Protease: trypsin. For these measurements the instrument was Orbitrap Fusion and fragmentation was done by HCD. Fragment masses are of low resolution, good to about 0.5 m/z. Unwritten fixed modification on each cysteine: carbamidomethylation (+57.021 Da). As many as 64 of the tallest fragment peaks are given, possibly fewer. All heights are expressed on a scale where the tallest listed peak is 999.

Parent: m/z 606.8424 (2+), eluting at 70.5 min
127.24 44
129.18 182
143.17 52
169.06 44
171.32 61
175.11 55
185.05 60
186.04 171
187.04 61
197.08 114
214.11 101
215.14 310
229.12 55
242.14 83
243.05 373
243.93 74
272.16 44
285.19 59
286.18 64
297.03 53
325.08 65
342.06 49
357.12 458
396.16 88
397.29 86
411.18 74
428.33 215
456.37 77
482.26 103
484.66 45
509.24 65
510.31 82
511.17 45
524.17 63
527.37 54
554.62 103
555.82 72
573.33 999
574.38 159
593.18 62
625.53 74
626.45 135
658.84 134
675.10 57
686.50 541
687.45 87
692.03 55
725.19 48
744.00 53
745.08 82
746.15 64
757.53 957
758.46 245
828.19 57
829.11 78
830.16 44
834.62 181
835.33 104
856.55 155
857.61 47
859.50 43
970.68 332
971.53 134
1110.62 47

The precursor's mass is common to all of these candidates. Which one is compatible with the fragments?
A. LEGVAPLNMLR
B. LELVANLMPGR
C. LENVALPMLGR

Answer: C
Matched b and y ion counts: 3 for A, 7 for B and 11 for C.

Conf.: 99%
Annotated peaks: {"573.33": "y5", "757.53": "y7", "686.50": "y6", "357.12": "b3", "243.05": "b2", "970.68": "y9", "215.14": "a2", "758.46": "y7 iso1", "428.33": "a4", "574.38": "y5 iso1", "856.55": "y8", "971.53": "y9 iso1", "214.11": "y2-18", "687.45": "y6 iso1", "510.31": "b5-17", "456.37": "b4", "509.24": "b5-18", "175.11": "y1", "527.37": "b5", "857.61": "y8 iso1"}